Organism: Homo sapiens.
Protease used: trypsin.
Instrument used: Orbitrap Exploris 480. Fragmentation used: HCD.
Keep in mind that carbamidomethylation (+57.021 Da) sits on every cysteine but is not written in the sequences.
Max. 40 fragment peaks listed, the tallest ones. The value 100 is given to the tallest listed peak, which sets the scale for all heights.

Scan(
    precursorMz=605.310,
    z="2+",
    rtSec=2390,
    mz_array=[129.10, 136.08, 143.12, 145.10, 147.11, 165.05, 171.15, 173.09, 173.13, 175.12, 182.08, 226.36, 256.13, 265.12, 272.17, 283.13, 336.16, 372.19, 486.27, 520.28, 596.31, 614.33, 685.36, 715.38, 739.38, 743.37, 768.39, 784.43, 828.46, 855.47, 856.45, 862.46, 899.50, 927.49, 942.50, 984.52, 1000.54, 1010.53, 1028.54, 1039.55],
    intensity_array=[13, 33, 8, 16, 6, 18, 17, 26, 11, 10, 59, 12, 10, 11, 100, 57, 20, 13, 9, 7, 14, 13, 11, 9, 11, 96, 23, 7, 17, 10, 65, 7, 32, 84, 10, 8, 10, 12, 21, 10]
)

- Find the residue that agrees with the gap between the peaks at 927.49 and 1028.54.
  The match is threonine (T): gap 101.05, residue mass 101.05.

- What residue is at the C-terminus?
  Y, that is, tyrosine.

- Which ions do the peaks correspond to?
  Y immonium: 136.08
int. AT-CO: 145.10
int. AT: 173.09
y1: 182.08
y2-H2O: 265.12
y2: 283.13
y3-H2O: 336.16
b6^2+: 372.19
b4: 486.27
precursor-H2O^2+: 596.31
b5: 614.33
a6: 715.38
b6: 743.37
a7: 828.46
b7: 856.45
a8: 899.50
b8: 927.49
a9: 1000.54
b9-H2O: 1010.53
b9: 1028.54

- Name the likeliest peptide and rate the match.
  SRLEQEIATY
Confidence: 99%
Close rivals: none found

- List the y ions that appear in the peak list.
  y1 and y2.

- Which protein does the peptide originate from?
  Keratin, type I cytoskeletal 19 (KRT19, P08727), residues 371 to 380.

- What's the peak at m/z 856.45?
  m/z 856.45 represents b7, namely the first 7 residues (SRLEQEI), charge 1+.